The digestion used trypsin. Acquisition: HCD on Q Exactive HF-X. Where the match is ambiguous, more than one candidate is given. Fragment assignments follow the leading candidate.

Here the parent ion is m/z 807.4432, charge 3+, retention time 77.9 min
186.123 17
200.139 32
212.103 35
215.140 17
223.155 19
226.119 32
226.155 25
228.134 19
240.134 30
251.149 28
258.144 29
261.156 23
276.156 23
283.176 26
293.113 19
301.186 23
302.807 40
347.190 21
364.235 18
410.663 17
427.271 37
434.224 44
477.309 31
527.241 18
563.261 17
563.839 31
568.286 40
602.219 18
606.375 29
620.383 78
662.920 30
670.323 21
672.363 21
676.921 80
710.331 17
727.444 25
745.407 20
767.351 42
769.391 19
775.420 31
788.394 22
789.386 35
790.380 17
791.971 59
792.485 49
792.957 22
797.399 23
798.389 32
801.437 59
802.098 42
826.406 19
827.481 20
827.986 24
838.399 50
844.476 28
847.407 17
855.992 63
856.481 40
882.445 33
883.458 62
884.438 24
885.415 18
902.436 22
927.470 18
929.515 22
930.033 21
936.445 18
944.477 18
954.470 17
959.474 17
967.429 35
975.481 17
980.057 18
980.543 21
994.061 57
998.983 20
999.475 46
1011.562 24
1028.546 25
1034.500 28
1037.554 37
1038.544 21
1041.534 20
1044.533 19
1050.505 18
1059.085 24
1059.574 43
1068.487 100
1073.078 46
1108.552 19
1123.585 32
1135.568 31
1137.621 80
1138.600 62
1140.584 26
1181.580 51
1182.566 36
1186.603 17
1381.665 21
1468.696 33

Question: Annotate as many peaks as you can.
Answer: 276.156 = y2+ | 347.190 = y3+ | 434.224 = y4+ | 563.261 = y5+ | 710.331 = y6+ | 767.351 = y7+ | 838.399 = y8+ | 967.429 = y9+ | 1068.487 = y10+ | 1181.580 = y11+ | 1381.665 = y13+ | 1468.696 = y14+ | 883.458 = y17++ | 427.271 = b7++ | 563.839 = b10++ | 620.383 = b11++ | 676.921 = b12++ | 727.444 = b13++ | 791.971 = b14++ | 827.481 = b15++ | 855.992 = b16++ | 929.515 = b17++ | 994.061 = b18++ | 1037.554 = b19++ | 1073.078 = b20++ | 1137.621 = b21++ | 258.144 = y2-H2O+ | 1123.585 = y21-H2O++ | 1028.546 = b19-H2O++ | 801.437 = parent-H2O+++ | 200.139 = int(QV-CO) | 215.140 = int(TL) | 228.134 = int(QV) | 827.986 = b15++ isotope

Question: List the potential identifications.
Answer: RRTLQVVVSSLLTEAGFESAEK (confidence 99%)